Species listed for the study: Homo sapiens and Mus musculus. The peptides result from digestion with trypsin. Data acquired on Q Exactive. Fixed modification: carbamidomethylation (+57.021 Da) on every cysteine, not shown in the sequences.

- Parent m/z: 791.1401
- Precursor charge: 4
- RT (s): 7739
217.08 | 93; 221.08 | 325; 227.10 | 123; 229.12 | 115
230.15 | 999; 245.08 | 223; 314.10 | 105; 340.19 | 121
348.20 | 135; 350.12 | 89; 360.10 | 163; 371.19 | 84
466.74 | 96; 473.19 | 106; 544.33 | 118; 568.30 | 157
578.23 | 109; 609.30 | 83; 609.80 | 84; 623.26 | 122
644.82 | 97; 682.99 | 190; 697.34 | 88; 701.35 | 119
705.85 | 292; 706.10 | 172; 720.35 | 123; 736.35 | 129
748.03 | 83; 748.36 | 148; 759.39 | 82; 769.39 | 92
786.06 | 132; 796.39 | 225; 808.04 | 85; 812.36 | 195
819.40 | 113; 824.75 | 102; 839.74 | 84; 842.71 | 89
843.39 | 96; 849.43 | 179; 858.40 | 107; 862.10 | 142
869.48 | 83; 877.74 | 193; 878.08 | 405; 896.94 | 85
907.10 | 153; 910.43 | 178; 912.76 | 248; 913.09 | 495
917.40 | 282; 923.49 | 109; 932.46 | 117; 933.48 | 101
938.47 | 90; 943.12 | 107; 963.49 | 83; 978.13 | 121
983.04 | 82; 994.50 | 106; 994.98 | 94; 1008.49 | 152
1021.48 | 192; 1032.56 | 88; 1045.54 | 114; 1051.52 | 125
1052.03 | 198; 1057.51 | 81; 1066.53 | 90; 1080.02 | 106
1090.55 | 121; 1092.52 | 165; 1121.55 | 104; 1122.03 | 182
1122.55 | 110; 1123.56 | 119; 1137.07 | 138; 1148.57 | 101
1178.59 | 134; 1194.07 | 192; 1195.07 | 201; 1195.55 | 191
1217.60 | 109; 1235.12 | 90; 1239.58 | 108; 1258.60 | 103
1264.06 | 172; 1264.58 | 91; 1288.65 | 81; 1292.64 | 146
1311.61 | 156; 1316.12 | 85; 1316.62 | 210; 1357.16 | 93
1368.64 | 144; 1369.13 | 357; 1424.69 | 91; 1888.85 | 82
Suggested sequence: TKPVPLHCDIIGDAFWKEHPEILDEDS (good, 90%)
Calculated monoisotopic mass: 3160.5176 Da; Precursor error: +4.3 ppm; Matched intensity: 33%; Cleavages seen: 12 of 26; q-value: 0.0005
Marked peaks: y2+ at 221.08, y3+ at 350.12, y5+ at 578.23, y8+ at 917.40, y11+ at 1311.61, y14++ at 858.40, y18++ at 1057.51, y21+++ at 842.71, y23++ at 1368.64, y23+++ at 912.76, y25+++ at 978.13, b2+ at 230.15, b8+ at 933.48, b14++ at 759.39, b22++ at 1292.64, b22+++ at 862.10, b18-H2O++ at 1045.54, internal PEI at 340.19, internal PLH at 348.20, internal DED at 360.10, internal LDED at 473.19, internal PVPLH at 544.33, internal PEILD at 568.30, internal PLHCD at 623.26, internal PLHCDI at 736.35, y23+++ isotope at 913.09